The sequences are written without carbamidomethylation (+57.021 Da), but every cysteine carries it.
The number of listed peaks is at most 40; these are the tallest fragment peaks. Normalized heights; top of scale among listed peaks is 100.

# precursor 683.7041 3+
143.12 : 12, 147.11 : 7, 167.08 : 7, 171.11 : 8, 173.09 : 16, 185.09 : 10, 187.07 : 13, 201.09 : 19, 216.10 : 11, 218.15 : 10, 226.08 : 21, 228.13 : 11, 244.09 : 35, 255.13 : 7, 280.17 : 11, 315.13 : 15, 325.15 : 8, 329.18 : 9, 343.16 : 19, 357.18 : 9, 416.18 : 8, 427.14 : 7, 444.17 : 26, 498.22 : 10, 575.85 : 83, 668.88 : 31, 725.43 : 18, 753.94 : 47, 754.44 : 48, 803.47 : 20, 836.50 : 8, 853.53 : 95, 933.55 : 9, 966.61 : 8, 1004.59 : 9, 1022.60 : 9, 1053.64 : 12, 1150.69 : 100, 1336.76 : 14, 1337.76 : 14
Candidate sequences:
- AENEVGIGEPSLPSRPVVAK: almost certain, 99%
Formula: C89H149N25O30 | Calculated mass: 2048.0902 Da | Protein match: Titin (Ttn, A2ASS6) | Location: 20261-20280 | Species: Mus musculus | Precursor neutral mass: 2048.090 Da | Order taken from the database: A1-E2, G8-E9, P13-V18
Fragment assignments:
ion	m/z
internal GI-28	143.12
y1	147.11
internal PS-18	167.08
internal GI	171.11
a2	173.09
internal PS	185.09
internal GE	187.07
b2	201.09
internal EN-28	216.10
y2	218.15
internal EN-18	226.08
internal GIG	228.13
internal EN	244.09
b3	315.13
internal NEV-18	325.15
internal NEV	343.16
internal GIGE	357.18
a4	416.18
b4-17	427.14
b4	444.17
y11^2	575.85
y13^2	668.88
y14^2	725.43
y15^2	753.94
y15^2 M+1	754.44
y16^2	803.47
y8-17	836.50
y8	853.53
y9	966.61
y10	1053.64
y11	1150.69
y13	1336.76
y13 M+1	1337.76

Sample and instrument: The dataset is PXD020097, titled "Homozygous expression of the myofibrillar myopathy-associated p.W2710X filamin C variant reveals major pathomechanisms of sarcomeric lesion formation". The analysed material came from Mus musculus. Digested with trypsin. The peptides were measured on Q Exactive.